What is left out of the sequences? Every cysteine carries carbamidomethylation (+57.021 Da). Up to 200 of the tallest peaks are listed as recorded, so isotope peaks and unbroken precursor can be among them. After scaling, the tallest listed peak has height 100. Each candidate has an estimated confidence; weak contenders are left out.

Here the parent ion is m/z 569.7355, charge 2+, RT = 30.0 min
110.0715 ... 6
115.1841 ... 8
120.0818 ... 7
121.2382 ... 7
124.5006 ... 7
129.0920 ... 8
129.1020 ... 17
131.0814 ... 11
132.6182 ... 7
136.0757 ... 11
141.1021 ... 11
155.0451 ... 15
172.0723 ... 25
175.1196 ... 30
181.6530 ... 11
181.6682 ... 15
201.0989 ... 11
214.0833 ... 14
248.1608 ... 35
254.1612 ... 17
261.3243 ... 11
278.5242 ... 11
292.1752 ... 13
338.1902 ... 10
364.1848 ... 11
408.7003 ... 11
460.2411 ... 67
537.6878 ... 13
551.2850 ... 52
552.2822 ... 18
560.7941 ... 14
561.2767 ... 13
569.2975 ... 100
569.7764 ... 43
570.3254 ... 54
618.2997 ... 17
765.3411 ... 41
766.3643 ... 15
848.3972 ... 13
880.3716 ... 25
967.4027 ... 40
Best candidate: GNSDSW(+31.99)PDTK (good, 90%)
Modified residues: dioxidation on W6
Calculated mass: 1137.4574 Da
Precursor error: -0.9 ppm
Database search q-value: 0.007
Protein: Probable beta-ketoacyl CoA thiolase FadA3 (fadA3, O53422)
Location: 126-135
Species: Mycobacterium tuberculosis
Peak identities: 129.1020 is y(1)-H2O, 155.0451 is b(2)-NH3, 172.0723 is b(2), 248.1608 is y(2), 460.2411 is y(4), 765.3411 is y(6), 880.3716 is y(7), 967.4027 is y(8)

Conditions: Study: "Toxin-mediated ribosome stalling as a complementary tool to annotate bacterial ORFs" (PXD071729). Sample source (organism): Mycobacterium tuberculosis H37Rv. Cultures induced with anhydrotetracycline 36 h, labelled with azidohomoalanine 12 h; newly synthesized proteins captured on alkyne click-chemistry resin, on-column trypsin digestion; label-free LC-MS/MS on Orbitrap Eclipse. The protease here was trypsin. Run on Orbitrap Eclipse.